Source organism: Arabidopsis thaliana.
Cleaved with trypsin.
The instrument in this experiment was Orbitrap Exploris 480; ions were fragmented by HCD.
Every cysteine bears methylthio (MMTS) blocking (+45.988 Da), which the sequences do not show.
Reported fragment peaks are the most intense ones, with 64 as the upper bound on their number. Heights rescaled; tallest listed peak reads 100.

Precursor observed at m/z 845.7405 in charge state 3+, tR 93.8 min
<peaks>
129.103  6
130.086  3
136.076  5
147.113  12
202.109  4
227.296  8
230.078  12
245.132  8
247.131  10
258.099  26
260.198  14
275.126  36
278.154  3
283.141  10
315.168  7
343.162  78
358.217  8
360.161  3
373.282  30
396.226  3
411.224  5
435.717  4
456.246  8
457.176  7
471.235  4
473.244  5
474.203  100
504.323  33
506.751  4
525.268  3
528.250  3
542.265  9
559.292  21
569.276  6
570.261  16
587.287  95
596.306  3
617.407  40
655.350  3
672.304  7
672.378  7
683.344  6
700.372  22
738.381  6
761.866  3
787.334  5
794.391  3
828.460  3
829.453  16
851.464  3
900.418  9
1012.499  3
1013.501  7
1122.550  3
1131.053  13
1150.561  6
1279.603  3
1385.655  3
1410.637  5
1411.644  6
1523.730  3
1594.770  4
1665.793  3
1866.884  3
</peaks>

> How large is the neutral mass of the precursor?
In daltons, 2534.200, from (m/z − 1.00728) × 3.

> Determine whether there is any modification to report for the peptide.
Nope.

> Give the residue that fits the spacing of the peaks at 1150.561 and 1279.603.
The separation is 129.042, consistent with glutamate (E) at residue mass 129.043.

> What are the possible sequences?
HHPGQIEAAAIMEHILDGSSYMK
Confidence: 99%

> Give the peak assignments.
129.103 [y1-H2O] | 130.086 [y1-NH3] | 136.076 [immonium Y] | 147.113 [y1] | 247.131 [a2] | 275.126 [b2] | 278.154 [y2] | 435.717 [b8^2] | 471.235 [b9^2] | 506.751 [b10^2] | 528.250 [y4] | 672.304 [y6] | 761.866 [b14^2] | 787.334 [y7] | 900.418 [y8] | 1012.499 [b10] | 1013.501 [y9] | 1122.550 [y21-NH3^2] | 1131.053 [y21^2] | 1150.561 [y10] | 1279.603 [y11] | 1385.655 [b13] | 1410.637 [y12] | 1411.644 [y12 M+1] | 1523.730 [y13] | 1594.770 [y14] | 1665.793 [y15]

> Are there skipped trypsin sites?
No site was missed.

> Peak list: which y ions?
y1, y2, y4, y6, y7, y8, y9, y10, y11, y12, y13, y14, y15 and y21.

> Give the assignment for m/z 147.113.
At m/z 147.113: y1, corresponding to the last residue (K), charge 1+.

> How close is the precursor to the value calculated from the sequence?
The theoretical m/z is 845.7421, which gives an error of -1.9 ppm.